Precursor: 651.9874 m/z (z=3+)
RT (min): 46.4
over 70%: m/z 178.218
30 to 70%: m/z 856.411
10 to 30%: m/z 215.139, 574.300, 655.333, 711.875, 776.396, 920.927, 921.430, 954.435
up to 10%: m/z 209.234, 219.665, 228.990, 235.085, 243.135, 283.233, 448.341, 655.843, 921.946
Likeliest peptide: IEC(+57.02)EIK(+114.04)INHEGEVNR - 99%
Backbone bonds with an ion: 6 of 14; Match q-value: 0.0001; Source protein: Histone-binding protein RBBP7 (RBBP7, Q16576); Neutral mass: 1952.940 Da; Residues whose order the peaks leave open: K6-I7, N8-R15
Annotation:
  215.14 a2
  243.14 b2
  655.33 y10^2
  711.88 y11^2
  776.40 y12^2
  856.41 y13^2
  920.93 y14^2
  921.43 y14^2 iso1
  954.44 y8

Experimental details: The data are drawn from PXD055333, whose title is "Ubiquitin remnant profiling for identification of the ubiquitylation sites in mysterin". The sample derives from Homo sapiens. Sample conditions: strain: HEK293T; material: cells; genotype: mysterin RING finger and ATPase mutant (H4014N/K2426A/K2775A) overexpression; extract: K-ε-GG ubiquitin remnant peptide enrichment. Digestion: trypsin. Fragmentation was carried out by HCD, with Orbitrap Fusion Lumos as the instrument.